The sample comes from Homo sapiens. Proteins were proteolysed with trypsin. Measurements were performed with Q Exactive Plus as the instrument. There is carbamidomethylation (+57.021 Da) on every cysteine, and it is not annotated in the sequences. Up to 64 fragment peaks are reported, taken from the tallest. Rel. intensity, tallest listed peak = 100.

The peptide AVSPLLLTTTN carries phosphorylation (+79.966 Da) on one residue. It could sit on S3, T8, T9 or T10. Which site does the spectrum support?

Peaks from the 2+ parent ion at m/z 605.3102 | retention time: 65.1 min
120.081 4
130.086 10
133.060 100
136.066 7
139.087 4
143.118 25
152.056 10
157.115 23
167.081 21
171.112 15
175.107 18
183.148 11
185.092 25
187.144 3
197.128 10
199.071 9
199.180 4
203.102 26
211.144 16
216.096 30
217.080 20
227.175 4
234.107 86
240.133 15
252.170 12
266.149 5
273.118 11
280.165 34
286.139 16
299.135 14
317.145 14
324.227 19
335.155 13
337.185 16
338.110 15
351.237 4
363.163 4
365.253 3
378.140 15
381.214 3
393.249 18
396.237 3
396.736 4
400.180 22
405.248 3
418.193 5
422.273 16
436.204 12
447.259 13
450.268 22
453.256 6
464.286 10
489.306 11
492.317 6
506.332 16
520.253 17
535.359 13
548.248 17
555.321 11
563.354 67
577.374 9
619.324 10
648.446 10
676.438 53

site: S3 | peptide: AVS[Phospho]PLLLTTTN. With the modification on S3 there is a fit to b3 at 338.110, y4 at 436.204 and b5 at 548.248; with it on T8 there is not. S3, not T9, is consistent with y3 at 335.155, b3 at 338.110 and b5 at 548.248. Agreement with y2 at 234.107, b3 at 338.110 and b5 at 548.248 is found for S3 but not for T10.

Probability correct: 99%
Peak identities: {"133.06": "y1", "143.12": "a2", "171.11": "b2", "175.11": "internal TT-CO", "183.15": "internal PL-CO", "185.09": "internal TT-H2O", "199.18": "internal LL-CO", "203.10": "internal TT", "211.14": "internal PL", "216.10": "y2-H2O", "217.08": "y2-NH3", "227.18": "internal LL", "234.11": "y2", "240.13": "b3-H3PO4", "317.15": "y3-H2O", "324.23": "internal PLL", "335.16": "y3", "337.19": "b4-H3PO4", "338.11": "b3", "378.14": "internal S[Phospho]PL", "418.19": "y4-H2O", "436.20": "y4", "450.27": "b5-H3PO4", "520.25": "a5", "548.25": "b5", "563.35": "b6-H3PO4", "676.44": "b7-H3PO4"}